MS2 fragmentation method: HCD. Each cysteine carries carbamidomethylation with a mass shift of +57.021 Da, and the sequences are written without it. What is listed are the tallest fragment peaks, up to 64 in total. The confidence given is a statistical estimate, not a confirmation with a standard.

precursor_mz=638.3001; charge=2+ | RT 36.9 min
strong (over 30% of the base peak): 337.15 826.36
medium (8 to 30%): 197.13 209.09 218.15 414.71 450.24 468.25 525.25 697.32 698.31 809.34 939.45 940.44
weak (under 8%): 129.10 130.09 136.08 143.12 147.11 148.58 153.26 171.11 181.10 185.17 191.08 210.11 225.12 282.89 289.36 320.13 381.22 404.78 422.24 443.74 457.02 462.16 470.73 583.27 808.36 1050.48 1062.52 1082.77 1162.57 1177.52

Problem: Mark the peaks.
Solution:
mz,ion
147.11,y1 +K
218.15,y2 +A
381.22,y3 +Y
468.25,y4 +S
583.27,y5 +D
697.32,y6 +N
826.36,y7 +E
939.45,y8 +L
209.09,b2 +[Gln->pyro-Glu]-QP
337.15,b3 +Q
450.24,b4 +L
808.36,b7 +END
129.10,y1-H2O
130.09,y1-NH3
809.34,y7-NH3
1050.48,y9-NH3
525.25,y9-H2O²⁺
191.08,b2-H2O
320.13,b3-NH3
181.10,a2
422.24,a4
136.08,immonium Y

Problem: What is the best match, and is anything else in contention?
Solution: [Gln->pyro-Glu]-QPQLENDSYAK, probability 99%

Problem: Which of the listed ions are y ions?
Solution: y1, y2, y3, y4, y5, y6, y7 and y8.

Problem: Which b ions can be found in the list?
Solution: b2, b3, b4 and b7.